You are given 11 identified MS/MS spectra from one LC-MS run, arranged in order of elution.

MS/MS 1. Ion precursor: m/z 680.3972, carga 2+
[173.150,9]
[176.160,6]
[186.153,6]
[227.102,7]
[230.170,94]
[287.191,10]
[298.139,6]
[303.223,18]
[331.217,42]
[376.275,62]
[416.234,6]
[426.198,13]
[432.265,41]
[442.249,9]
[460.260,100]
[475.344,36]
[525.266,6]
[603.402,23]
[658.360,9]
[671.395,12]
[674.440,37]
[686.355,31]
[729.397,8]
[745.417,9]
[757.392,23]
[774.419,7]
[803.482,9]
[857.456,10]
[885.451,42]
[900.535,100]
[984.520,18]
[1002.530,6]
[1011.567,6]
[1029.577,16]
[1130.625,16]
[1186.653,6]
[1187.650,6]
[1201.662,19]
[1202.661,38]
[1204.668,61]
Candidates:
  (+229.16)-TEPEAQVK(+229.16): 0.99
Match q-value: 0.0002
Measured neutral mass: 1358.780 Da
Ion assignments:
| m/z | ion |
|---|---|
| 900.535 | y6 |
| 460.260 | b2 |
| 230.170 | whole tag |
| 376.275 | y1 |
| 885.451 | b6 |
| 331.217 | b1 |
| 432.265 | a2 |
| 674.440 | y4 |
| 475.344 | y2 |
| 686.355 | b4 |
| 603.402 | y3 |
| 757.392 | b5 |
| 984.520 | b7 |
| 303.223 | a1 |
| 1029.577 | y7 |
| 426.198 | internal-PEAQ |
| 671.395 | parent-H2O²⁺ |
| 857.456 | a6 |
| 658.360 | a4 |
| 803.482 | y5 |
| 442.249 | b2-H2O |
| 729.397 | a5 |
| 227.102 | internal-EP |
| 1011.567 | y7-H2O |
| 298.139 | internal-PEA |
| 525.266 | internal-PEAQV |

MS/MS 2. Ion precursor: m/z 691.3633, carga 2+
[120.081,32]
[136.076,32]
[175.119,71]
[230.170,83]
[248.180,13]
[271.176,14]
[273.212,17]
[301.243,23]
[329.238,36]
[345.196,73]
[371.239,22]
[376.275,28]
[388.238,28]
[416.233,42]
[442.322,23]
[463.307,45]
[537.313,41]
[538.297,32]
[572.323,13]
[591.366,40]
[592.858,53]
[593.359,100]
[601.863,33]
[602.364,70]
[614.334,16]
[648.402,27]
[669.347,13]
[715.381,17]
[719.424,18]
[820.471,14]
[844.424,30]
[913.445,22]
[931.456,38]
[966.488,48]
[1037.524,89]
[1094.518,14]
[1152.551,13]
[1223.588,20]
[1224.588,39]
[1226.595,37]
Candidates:
  (+229.16)-DAPTTESYLR: 0.99
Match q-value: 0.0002
Measured neutral mass: 1380.712 Da
Ion assignments:
| m/z | ion |
|---|---|
| 1037.524 | y9 |
| 230.170 | whole tag |
| 345.196 | b1 |
| 175.119 | y1 |
| 966.488 | y8 |
| 416.233 | b2 |
| 931.456 | b7 |
| 136.076 | imm. Y |
| 538.297 | y4 |
| 844.424 | b6 |
| 388.238 | a2 |
| 913.445 | b7-H2O |
| 715.381 | b5 |
| 614.334 | b4 |
| 1094.518 | b8 |
| 271.176 | y2-NH3 |

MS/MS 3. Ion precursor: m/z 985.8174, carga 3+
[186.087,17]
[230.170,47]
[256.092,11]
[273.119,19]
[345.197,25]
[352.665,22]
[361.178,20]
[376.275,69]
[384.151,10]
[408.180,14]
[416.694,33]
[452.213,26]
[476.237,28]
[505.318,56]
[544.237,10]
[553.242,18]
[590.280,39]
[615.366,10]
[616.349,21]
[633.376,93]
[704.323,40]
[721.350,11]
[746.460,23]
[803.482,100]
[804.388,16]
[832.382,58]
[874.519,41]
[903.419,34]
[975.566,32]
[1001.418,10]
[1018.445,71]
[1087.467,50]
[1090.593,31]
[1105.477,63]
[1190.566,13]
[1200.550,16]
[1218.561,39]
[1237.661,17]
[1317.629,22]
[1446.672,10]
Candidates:
  (+229.16)-DMNNQADSLVESGQFDTAGIQEK(+229.16): 0.99
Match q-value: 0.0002
Protein: Spectrin alpha chain (alpha-Spec, P13395)
Location: 1664-1686
Species: Drosophila melanogaster
Measured neutral mass: 2954.430 Da
Ion assignments:
| m/z | ion |
|---|---|
| 803.482 | y5 |
| 633.376 | y3 |
| 1018.445 | b7 |
| 376.275 | y1 |
| 1105.477 | b8 |
| 832.382 | b5 |
| 505.318 | y2 |
| 1087.467 | b8-H2O |
| 230.170 | whole tag |
| 874.519 | y6 |
| 704.323 | b4 |
| 590.280 | b3 |
| 1218.561 | b9 |
| 903.419 | b6 |
| 975.566 | y7 |
| 1090.593 | y8 |
| 476.237 | b2 |
| 345.197 | b1 |
| 746.460 | y4 |
| 1317.629 | b10 |
| 616.349 | y3-NH3 |
| 273.119 | internal-SGQ |
| 1237.661 | y9 |
| 186.087 | internal-GQ |
| 804.388 | a5 |
| 1200.550 | b9-H2O |
| 1190.566 | a9 |
| 1446.672 | b11 |
| 615.366 | y3-H2O |
| 1001.418 | b7-NH3 |

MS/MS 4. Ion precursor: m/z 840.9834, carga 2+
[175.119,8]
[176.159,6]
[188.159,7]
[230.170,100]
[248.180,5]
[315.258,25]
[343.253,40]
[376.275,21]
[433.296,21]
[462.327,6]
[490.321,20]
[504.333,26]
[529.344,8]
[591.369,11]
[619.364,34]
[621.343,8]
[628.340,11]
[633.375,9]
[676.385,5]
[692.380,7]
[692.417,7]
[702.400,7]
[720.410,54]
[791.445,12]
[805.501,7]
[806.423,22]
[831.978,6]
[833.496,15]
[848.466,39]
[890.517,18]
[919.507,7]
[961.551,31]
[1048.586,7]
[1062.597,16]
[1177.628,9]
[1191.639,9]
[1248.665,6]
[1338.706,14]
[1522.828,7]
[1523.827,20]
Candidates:
  (+229.16)-LFETLGASEAGK(+229.16): 0.99
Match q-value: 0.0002
Protein: Lysosomal Pro-X carboxypeptidase (38C.55, Q9VIM0)
Location: 231-242
Species: Drosophila melanogaster
Measured neutral mass: 1679.952 Da
Ion assignments:
| m/z | ion |
|---|---|
| 230.170 | whole tag |
| 720.410 | b4 |
| 343.253 | b1 |
| 848.466 | y7 |
| 619.364 | b3 |
| 961.551 | b7 |
| 504.333 | y3 |
| 315.258 | a1 |
| 376.275 | y1 |
| 433.296 | y2 |
| 490.321 | b2 |
| 890.517 | b6 |
| 1062.597 | y9 |
| 833.496 | b5 |
| 1338.706 | y11 |
| 791.445 | y6 |
| 591.369 | a3 |
| 1191.639 | y10 |
| 633.375 | y4 |
| 1177.628 | b9 |
| 805.501 | a5 |
| 702.400 | b4-H2O |
| 1048.586 | b8 |
| 692.417 | a4 |
| 831.978 | parent-H2O²⁺ |
| 462.327 | a2 |
| 1248.665 | b10 |

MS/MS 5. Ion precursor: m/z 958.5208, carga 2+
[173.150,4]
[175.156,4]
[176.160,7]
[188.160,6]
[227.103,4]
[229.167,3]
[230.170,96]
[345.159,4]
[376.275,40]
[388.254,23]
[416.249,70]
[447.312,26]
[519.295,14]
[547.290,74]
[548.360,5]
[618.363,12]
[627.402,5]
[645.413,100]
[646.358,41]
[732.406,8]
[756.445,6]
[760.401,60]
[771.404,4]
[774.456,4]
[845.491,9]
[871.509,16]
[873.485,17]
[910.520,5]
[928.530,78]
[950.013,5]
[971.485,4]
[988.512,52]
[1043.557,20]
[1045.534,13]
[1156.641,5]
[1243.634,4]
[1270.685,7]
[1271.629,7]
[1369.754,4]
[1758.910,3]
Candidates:
  (+229.16)-WMVNIDGPEPTAK(+229.16): 0.99
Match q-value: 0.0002
Protein: Stretchin-Mlck, isoform R (Strn-Mlck, A1ZA73)
Location: 1528-1540
Species: Drosophila melanogaster
Measured neutral mass: 1915.027 Da
Ion assignments:
| m/z | ion |
|---|---|
| 645.413 | y4 |
| 230.170 | whole tag |
| 928.530 | y7 |
| 547.290 | b2 |
| 416.249 | b1 |
| 760.401 | b4 |
| 988.512 | b6 |
| 646.358 | b3 |
| 376.275 | y1 |
| 447.312 | y2 |
| 388.254 | a1 |
| 1043.557 | y8 |
| 873.485 | b5 |
| 871.509 | y6 |
| 519.295 | a2 |
| 1045.534 | b7 |
| 618.363 | a3 |
| 845.491 | a5 |
| 732.406 | a4 |
| 1270.685 | y10 |
| 1271.629 | b9 |
| 756.445 | y5-H2O |
| 1156.641 | y9 |
| 548.360 | y3 |
| 910.520 | y7-H2O |
| 950.013 | parent-NH3²⁺ |
| 627.402 | y4-H2O |
| 1243.634 | a9 |
| 774.456 | y5 |
| 971.485 | b6-NH3 |
| 345.159 | internal-MVN |
| 227.103 | internal-PE |
| 1369.754 | y11 |

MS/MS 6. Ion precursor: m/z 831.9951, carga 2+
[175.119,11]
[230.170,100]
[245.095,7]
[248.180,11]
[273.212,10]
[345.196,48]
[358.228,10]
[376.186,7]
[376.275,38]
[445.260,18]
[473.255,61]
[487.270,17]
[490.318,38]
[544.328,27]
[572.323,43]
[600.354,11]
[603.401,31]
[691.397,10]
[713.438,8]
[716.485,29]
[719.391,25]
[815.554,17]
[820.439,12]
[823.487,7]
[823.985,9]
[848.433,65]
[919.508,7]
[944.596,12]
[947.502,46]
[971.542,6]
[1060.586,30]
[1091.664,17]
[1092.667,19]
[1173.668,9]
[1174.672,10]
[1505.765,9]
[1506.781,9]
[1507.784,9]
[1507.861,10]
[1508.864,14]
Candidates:
  (+229.16)-DQVFEVLLNK(+229.16): 0.99
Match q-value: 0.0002
Protein: Fatty acyl-CoA reductase (anon-WO0140519.58, Q9VG86)
Location: 62-71
Species: Drosophila melanogaster
Measured neutral mass: 1661.976 Da
Ion assignments:
| m/z | ion |
|---|---|
| 230.170 | whole tag |
| 848.433 | b5 |
| 473.255 | b2 |
| 345.196 | b1 |
| 947.502 | b6 |
| 572.323 | b3 |
| 376.275 | y1 |
| 490.318 | y2 |
| 603.401 | y3 |
| 1060.586 | b7 |
| 716.485 | y4 |
| 544.328 | a3 |
| 719.391 | b4 |
| 1092.667 | y7+i |
| 445.260 | a2 |
| 815.554 | y5 |
| 1091.664 | y7 |
| 944.596 | y6 |
| 820.439 | a5 |
| 1174.672 | b8+i |
| 691.397 | a4 |
| 823.985 | parent-NH3²⁺+i |
| 1173.668 | b8 |
| 823.487 | parent-NH3²⁺ |
| 376.186 | internal-VFE |
| 919.508 | a6 |

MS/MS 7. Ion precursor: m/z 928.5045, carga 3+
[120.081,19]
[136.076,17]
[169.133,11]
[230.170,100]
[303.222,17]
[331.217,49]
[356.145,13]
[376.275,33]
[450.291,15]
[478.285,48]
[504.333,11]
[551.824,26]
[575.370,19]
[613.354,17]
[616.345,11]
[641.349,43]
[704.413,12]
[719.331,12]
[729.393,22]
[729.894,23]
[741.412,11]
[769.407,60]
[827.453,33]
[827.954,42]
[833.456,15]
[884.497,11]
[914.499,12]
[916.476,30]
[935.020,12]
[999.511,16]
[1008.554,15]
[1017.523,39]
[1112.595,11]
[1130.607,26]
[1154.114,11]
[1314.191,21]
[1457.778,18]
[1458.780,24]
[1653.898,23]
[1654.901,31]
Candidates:
  (+229.16)-TFYQFTLPVPEELREEAQK(+229.16): 0.99
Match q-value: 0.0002
Measured neutral mass: 2782.492 Da
Ion assignments:
| m/z | ion |
|---|---|
| 230.170 | whole tag |
| 769.407 | b4 |
| 331.217 | b1 |
| 478.285 | b2 |
| 641.349 | b3 |
| 827.954 | y12²⁺+i |
| 1017.523 | b6 |
| 376.275 | y1 |
| 827.453 | y12²⁺ |
| 1654.901 | y12+i |
| 916.476 | b5 |
| 551.824 | y7²⁺ |
| 1130.607 | b7 |
| 1458.780 | y10+i |
| 729.894 | y10²⁺+i |
| 1653.898 | y12 |
| 729.393 | y10²⁺ |
| 120.081 | imm. F |
| 575.370 | y3 |
| 1457.778 | y10 |
| 136.076 | imm. Y |
| 303.222 | a1 |
| 613.354 | a3 |
| 999.511 | b6-H2O |
| 833.456 | y5 |
| 450.291 | a2 |
| 356.145 | internal-PEE |
| 704.413 | y4 |
| 504.333 | y2 |
| 741.412 | a4 |
| 616.345 | y8²⁺ |
| 1112.595 | b7-H2O |

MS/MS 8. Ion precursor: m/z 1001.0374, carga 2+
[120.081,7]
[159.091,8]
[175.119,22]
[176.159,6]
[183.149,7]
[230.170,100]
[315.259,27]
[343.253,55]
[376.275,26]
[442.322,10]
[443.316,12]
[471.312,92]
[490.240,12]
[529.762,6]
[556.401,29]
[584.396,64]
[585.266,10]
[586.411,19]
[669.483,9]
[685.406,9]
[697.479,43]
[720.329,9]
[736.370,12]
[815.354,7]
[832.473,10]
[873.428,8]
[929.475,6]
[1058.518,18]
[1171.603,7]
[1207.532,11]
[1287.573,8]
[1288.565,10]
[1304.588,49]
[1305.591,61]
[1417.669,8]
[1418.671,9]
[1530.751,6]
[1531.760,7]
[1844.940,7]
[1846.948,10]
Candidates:
  (+229.16)-LQILPPNFETEWER: 0.99
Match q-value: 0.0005
Protein: valine--tRNA ligase (ValRS-m, Q9VSR7)
Location: 444-457
Species: Drosophila melanogaster
Measured neutral mass: 2000.060 Da
Ion assignments:
| m/z | ion |
|---|---|
| 230.170 | whole tag |
| 471.312 | b2 |
| 584.396 | b3 |
| 1305.591 | y10+i |
| 343.253 | b1 |
| 1304.588 | y10 |
| 697.479 | b4 |
| 556.401 | a3 |
| 315.259 | a1 |
| 175.119 | y1 |
| 490.240 | y3 |
| 443.316 | a2 |
| 1207.532 | y9 |
| 585.266 | internal-PPNFE |
| 1418.671 | y11+i |
| 669.483 | a4 |
| 720.329 | y5 |
| 159.091 | imm. W |
| 1417.669 | y11 |
| 120.081 | imm. F |
| 1531.760 | y12+i |
| 1530.751 | y12 |

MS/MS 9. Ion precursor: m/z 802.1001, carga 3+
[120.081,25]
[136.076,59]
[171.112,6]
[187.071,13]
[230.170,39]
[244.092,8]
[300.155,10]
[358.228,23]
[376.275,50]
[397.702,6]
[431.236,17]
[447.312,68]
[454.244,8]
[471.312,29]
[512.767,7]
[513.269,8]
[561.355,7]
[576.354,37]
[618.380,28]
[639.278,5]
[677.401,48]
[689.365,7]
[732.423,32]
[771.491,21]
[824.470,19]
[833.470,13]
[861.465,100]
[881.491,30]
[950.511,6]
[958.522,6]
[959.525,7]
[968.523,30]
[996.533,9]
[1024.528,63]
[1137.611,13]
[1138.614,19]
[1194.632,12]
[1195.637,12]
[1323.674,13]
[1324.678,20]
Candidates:
  (+229.16)-QLFNEYLGELSGFTEAK(+229.16): 0.99
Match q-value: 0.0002
Protein: Uncharacterized protein, isoform C (mdcds_8484, M9PCP3)
Location: 488-504
Species: Drosophila melanogaster
Measured neutral mass: 2403.278 Da
Ion assignments:
| m/z | ion |
|---|---|
| 861.465 | b5 |
| 447.312 | y2 |
| 1024.528 | b6 |
| 136.076 | imm. Y |
| 376.275 | y1 |
| 677.401 | y4 |
| 230.170 | whole tag |
| 576.354 | y3 |
| 732.423 | b4 |
| 881.491 | y6 |
| 968.523 | y7 |
| 471.312 | b2 |
| 618.380 | b3 |
| 120.081 | imm. F |
| 358.228 | b1 |
| 1324.678 | b9+i |
| 824.470 | y5 |
| 1138.614 | b7+i |
| 1137.611 | b7 |
| 833.470 | a5 |
| 187.071 | internal-GE |
| 1323.674 | b9 |
| 1195.637 | b8+i |
| 1194.632 | b8 |
| 300.155 | internal-LGE |
| 996.533 | a6 |
| 244.092 | internal-NE |
| 950.511 | y7-H2O |
| 171.112 | internal-LG |

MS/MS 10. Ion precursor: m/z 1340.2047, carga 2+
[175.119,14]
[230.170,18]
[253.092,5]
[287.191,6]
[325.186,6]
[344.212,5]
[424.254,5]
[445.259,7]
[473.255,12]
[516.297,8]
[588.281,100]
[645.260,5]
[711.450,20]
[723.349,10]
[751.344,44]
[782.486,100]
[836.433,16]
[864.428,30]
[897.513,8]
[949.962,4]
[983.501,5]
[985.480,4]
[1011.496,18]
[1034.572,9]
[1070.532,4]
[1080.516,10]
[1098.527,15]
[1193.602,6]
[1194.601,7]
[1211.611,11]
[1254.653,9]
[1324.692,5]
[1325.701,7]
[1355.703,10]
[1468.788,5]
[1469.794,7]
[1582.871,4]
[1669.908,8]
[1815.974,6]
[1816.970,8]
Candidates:
  (+229.16)-GGEDYIFSLLTGYHDAPAGVVLR: 0.99
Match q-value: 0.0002
Protein: Cytochrome c1, heme protein, mitochondrial (Cyt-c1, Q9VRL0)
Location: 187-209
Species: Drosophila melanogaster
Measured neutral mass: 2678.395 Da
Ion assignments:
| m/z | ion |
|---|---|
| 588.281 | b4 |
| 782.486 | y8 |
| 751.344 | b5 |
| 864.428 | b6 |
| 711.450 | y7 |
| 230.170 | whole tag |
| 1011.496 | b7 |
| 836.433 | a6 |
| 1098.527 | b8 |
| 175.119 | y1 |
| 473.255 | b3 |
| 1211.611 | b9 |
| 1355.703 | y13 |
| 723.349 | a5 |
| 1080.516 | b8-H2O |
| 1254.653 | y12 |
| 1034.572 | y10 |
| 897.513 | y9 |
| 1816.970 | y17+i |
| 1325.701 | b10+i |
| 1469.794 | y14+i |
| 445.259 | a3 |
| 1194.601 | b9-H2O+i |
| 1193.602 | b9-H2O |
| 287.191 | b1 |
| 325.186 | internal-PAGV |
| 1815.974 | y17 |
| 1468.788 | y14 |
| 253.092 | internal-HD |
| 344.212 | b2 |
| 1324.692 | b10 |
| 424.254 | internal-PAGVV |
| 983.501 | a7 |
| 1070.532 | a8 |

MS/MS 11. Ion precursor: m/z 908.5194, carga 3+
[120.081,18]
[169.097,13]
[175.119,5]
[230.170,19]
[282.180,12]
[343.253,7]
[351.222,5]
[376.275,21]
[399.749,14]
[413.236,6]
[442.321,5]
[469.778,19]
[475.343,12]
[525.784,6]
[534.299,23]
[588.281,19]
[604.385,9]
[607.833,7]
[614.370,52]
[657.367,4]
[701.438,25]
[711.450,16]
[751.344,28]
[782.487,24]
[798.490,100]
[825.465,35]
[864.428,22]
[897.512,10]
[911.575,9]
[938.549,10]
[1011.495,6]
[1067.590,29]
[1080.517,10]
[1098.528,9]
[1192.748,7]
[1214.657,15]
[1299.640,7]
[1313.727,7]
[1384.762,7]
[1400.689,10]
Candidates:
  (+229.16)-LVGDPNLEFVAM(+15.99)PALLPPEVK(+229.16): 0.99
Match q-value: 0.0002
Protein: GTP-binding nuclear protein Ran (Ran, Q9VZ23)
Location: 168-188
Species: Drosophila melanogaster
Measured neutral mass: 2722.536 Da
Ion assignments:
| m/z | ion |
|---|---|
| 798.490 | y5 |
| 614.370 | b4 |
| 825.465 | b6 |
| 1067.590 | b8 |
| 701.438 | y4 |
| 376.275 | y1 |
| 230.170 | whole tag |
| 120.081 | imm. F |
| 1214.657 | b9 |
| 399.749 | y5²⁺ |
| 169.097 | internal-PA |
| 475.343 | y2 |
| 282.180 | internal-PAL |
| 938.549 | b7 |
| 604.385 | y3 |
| 911.575 | y6 |
| 1384.762 | b11 |
| 343.253 | b1 |
| 1313.727 | b10 |
| 1192.748 | y9 |
| 351.222 | y4²⁺ |
| 442.321 | b2 |

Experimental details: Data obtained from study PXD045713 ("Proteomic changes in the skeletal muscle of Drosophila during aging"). Sample origin: Drosophila melanogaster. The digestion used trypsin. Instrument used: Orbitrap Fusion. Fragmentation used: HCD.